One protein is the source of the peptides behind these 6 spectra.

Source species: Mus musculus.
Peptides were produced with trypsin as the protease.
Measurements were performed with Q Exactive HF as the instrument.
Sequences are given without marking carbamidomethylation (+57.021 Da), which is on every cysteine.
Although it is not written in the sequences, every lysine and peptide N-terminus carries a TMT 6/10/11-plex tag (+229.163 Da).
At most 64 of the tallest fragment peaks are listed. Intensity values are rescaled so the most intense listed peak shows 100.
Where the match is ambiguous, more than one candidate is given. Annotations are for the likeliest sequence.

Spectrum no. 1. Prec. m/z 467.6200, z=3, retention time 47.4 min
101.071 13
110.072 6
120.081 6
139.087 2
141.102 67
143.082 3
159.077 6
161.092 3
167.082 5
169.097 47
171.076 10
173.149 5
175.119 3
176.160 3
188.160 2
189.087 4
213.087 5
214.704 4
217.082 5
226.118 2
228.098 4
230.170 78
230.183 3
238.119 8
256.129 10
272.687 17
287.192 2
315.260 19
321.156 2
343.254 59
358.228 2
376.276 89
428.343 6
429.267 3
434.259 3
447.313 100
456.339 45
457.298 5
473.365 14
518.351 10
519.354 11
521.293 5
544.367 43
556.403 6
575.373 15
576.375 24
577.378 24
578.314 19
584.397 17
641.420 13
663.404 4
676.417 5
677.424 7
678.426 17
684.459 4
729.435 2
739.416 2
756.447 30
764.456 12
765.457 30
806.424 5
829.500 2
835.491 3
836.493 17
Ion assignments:
376.28 y1
447.31 y2
544.37 y3
272.69 y3²⁺
343.25 b1
456.34 b2
584.40 b3
641.42 b4
756.45 b5
521.29 y8-NH3²⁺
739.42 b5-NH3
315.26 a1
428.34 a2
556.40 a3
141.10 int. PA-CO
169.10 int. PA
189.09 int. DT-CO
217.08 int. DT
101.07 imm. Q
230.17 whole tag
Match: LLQGDTPAK
Reliability: 0.90
Competing matches: none found

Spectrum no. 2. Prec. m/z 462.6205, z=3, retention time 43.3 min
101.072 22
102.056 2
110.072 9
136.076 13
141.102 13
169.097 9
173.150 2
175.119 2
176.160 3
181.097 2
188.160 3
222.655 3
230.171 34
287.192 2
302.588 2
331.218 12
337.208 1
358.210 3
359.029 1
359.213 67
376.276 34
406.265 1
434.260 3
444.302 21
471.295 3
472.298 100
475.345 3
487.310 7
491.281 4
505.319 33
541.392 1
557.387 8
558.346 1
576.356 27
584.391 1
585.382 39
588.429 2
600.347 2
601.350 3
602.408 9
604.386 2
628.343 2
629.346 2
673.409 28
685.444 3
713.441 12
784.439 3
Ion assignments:
376.28 y1
505.32 y2
576.36 y3
673.41 y4
337.21 y4²⁺
359.21 b1
472.30 b2
585.38 b3
713.44 b4
487.31 y2-H2O
558.35 y3-H2O
784.44 y5-NH3
331.22 a1
444.30 a2
557.39 a3
685.44 a4
141.10 int. PA-CO
169.10 int. PA
101.07 imm. Q
102.06 imm. E
230.17 whole tag
Match: EIIQPAEK
Reliability: 0.99
Competing matches: none found

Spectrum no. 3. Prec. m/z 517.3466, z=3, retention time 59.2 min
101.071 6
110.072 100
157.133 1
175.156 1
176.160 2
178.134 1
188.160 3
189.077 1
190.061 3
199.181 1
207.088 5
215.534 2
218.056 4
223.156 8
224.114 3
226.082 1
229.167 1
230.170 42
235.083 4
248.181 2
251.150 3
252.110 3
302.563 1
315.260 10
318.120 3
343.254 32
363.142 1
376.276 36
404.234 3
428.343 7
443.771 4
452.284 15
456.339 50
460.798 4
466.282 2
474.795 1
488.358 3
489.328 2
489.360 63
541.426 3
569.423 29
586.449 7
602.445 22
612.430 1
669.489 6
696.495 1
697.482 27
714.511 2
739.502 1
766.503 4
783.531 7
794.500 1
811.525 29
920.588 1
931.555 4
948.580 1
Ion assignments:
376.28 y1
489.36 y2
602.45 y3
739.50 y4
343.25 b1
456.34 b2
569.42 b3
697.48 b4
811.53 b5
948.58 b6
474.80 b6²⁺
794.50 b5-NH3
931.56 b6-NH3
466.28 b6-NH3²⁺
315.26 a1
428.34 a2
541.43 a3
669.49 a4
783.53 a5
920.59 a6
223.16 int. HI-CO
224.11 int. NH-CO
251.15 int. HI
252.11 int. NH
101.07 imm. Q
110.07 imm. H
230.17 whole tag
Match: LILQNHILK
Reliability: 0.99
Competing matches: none found

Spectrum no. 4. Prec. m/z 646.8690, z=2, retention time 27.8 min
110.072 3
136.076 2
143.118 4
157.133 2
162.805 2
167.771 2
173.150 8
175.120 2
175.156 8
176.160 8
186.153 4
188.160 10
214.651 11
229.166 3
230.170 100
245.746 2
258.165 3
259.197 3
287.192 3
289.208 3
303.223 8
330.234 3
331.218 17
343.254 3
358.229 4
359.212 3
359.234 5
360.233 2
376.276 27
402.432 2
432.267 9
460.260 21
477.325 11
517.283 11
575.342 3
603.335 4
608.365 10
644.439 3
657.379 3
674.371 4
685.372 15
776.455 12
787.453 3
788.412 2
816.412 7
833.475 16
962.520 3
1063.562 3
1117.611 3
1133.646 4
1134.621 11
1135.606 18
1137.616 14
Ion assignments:
376.28 y1
477.33 y2
608.37 y3
776.46 y5
833.48 y6
962.52 y7
331.22 b1
460.26 b2
517.28 b3
685.37 b5
816.41 b6
303.22 a1
432.27 a2
657.38 a5
788.41 a6
230.17 whole tag
Match: TEGPAMTK
Reliability: 0.99
Competing matches: none found

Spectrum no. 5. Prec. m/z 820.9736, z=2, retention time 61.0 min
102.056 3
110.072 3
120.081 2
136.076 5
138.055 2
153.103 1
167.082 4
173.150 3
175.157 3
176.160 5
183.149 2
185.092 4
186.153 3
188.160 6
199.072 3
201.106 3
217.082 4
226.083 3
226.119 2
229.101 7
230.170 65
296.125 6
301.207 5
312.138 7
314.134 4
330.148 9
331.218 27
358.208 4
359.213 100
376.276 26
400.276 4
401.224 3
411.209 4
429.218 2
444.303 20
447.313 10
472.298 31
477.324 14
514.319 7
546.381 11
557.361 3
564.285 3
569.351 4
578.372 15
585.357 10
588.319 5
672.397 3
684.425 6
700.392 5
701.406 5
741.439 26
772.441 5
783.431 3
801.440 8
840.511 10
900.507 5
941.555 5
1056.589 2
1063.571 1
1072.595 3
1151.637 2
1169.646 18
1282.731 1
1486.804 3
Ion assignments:
376.28 y1
477.32 y2
578.37 y3
741.44 y4
840.51 y5
941.56 y6
1072.60 y7
1169.65 y8
1282.73 y9
359.21 b1
472.30 b2
569.35 b3
700.39 b4
801.44 b5
900.51 b6
1063.57 b7
1151.64 y8-H2O
783.43 b5-H2O
331.22 a1
444.30 a2
672.40 a4
201.11 int. PM-CO
229.10 int. PM
312.14 int. PMT-H2O
330.15 int. PMT
429.22 int. PMTV
102.06 imm. E
136.08 imm. Y
230.17 whole tag
Match: EIPMTVYTTK
Reliability: 0.99
Competing matches: none found
Probable second peptide in the scan: AVNAVGVSEPSEISENVVAK (3+, m/z 819.79): b2 400.28, y2 447.31, b3 514.32, y3 546.38, b4 585.36, b5 684.43, b9 1056.59

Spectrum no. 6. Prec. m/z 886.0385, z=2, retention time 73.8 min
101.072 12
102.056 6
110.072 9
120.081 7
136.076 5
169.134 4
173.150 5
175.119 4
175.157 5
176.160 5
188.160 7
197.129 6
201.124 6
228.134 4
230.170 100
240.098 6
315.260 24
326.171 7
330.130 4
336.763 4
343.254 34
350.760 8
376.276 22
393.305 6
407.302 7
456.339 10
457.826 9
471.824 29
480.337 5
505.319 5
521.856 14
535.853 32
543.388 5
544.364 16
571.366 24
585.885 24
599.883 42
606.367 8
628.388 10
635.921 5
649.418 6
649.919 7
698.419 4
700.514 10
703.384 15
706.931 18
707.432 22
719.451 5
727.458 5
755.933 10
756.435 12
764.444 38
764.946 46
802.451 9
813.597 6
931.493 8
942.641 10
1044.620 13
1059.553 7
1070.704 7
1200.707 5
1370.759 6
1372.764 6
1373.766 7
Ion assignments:
376.28 y1
505.32 y2
606.37 y3
719.45 y4
1044.62 y7
1200.71 y9
343.25 b1
456.34 b2
571.37 b3
628.39 b4
727.46 b5
315.26 a1
326.17 int. PVE
102.06 imm. E
230.17 whole tag
Match: IIDGVPVEITEK
Reliability: 0.99
Competing matches: none found

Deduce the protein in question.
Periostin (Postn, Q62009).

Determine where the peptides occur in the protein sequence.
LILQNHILK (429-437), EIIQPAEK (492-499), EIPMTVYTTK (665-674), TEGPAMTK (697-704), IIDGVPVEITEK (738-749), LLQGDTPAK (809-817).

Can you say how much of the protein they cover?
Covered: 56 of 838 residues = 7%.